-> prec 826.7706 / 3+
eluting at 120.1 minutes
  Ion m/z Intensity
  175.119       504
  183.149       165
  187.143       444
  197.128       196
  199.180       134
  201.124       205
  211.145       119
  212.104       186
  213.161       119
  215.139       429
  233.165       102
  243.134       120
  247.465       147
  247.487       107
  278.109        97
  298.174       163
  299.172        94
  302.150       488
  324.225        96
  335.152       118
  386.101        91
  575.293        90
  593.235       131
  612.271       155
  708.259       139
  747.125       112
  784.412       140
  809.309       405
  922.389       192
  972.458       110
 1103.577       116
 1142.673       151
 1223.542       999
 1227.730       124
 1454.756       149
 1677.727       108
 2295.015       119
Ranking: {"TLSLKPLLFEIPGFLTDEEC[Carbamidomethyl]R": "90%"}
PTMs: carbamidomethylation on C20; Error: +1.0 ppm; Intensity explained: 69%; Cleavages seen: 9 of 20; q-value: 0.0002; Protein match: Transmembrane prolyl 4-hydroxylase (P4HTM, Q9NXG6); Residues: 137-157; Precursor neutral mass: 2477.290 Da
Peak identities: 175.119 y1, 183.149 internal PL-28, 187.143 a2, 197.128 b2-18, 201.124 internal LS, 211.145 internal PL, 215.139 b2, 243.134 internal EI, 302.150 internal PGF, 324.225 internal PLL, 335.152 y2, 593.235 y4, 612.271 y10^2+, 708.259 y5, 809.309 y6, 922.389 y7, 1142.673 b10, 1223.542 y10

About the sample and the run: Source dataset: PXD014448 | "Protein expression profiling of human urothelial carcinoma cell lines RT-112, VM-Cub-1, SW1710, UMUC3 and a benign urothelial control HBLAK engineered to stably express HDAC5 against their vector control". Organism: Homo sapiens. The study examines how stable lentiviral overexpression of HDAC5 changes the proteome of four urothelial carcinoma cell lines (RT112, VM-Cub-1, SW1710, UM-UC-3), each compared with its vector-only control. A benign immortalized urothelial cell line (HBLAK) with vector only was included as a non-cancerous reference. Recorded for this sample: strain: SW1710; material: cultured cells; genotype: empty vector control; health: urothelial carcinoma; medium: DMEM GlutaMAX with 10% fetal calf serum. The protease here was trypsin. Acquisition details: instrument Q Exactive, fragmentation HCD.